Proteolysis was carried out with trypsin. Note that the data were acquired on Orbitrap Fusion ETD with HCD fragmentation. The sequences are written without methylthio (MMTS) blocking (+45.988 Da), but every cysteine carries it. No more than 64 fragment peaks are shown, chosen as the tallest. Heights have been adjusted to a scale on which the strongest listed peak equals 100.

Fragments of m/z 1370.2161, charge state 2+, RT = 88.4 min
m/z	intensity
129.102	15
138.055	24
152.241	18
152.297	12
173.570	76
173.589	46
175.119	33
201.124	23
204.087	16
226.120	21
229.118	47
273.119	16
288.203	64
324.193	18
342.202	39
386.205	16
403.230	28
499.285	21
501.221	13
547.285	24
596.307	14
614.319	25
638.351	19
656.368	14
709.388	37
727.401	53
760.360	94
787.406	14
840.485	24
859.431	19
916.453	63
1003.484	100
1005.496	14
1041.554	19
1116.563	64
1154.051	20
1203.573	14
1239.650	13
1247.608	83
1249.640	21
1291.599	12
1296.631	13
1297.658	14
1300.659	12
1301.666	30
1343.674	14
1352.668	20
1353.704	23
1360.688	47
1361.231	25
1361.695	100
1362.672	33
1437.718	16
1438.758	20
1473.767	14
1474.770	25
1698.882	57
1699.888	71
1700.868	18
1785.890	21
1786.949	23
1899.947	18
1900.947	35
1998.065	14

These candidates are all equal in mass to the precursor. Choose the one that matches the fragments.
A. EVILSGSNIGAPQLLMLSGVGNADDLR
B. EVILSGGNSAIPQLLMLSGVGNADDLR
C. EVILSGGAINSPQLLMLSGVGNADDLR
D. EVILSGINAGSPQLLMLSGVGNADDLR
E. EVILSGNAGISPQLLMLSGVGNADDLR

The answer is C, EVILSGGAINSPQLLMLSGVGNADDLR. Matching b and y ions: 15 for A, 16 for B, 20 for C, 16 for D and 16 for E.

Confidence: 0.99
What each peak is:
y1: 175.119
a2: 201.124
int PQ: 226.120
b2: 229.118
int SGGA: 273.119
y2: 288.203
b3-H2O: 324.193
b3: 342.202
y3-NH3: 386.205
y3: 403.230
y4-NH3: 501.221
b7-H2O: 638.351
b7: 656.368
b8-H2O: 709.388
b8: 727.401
y7: 760.360
b9: 840.485
y8: 859.431
y9: 916.453
y10: 1003.484
b11: 1041.554
y11: 1116.563
y12: 1247.608
b13-NH3: 1249.640
y13-NH3: 1343.674
y13: 1360.688
prec-H2O++: 1361.231
prec-NH3++: 1361.695
y14: 1473.767
y14 isotope: 1474.770
y16: 1698.882
y16 isotope: 1699.888
y17: 1785.890
y18: 1899.947
y18 isotope: 1900.947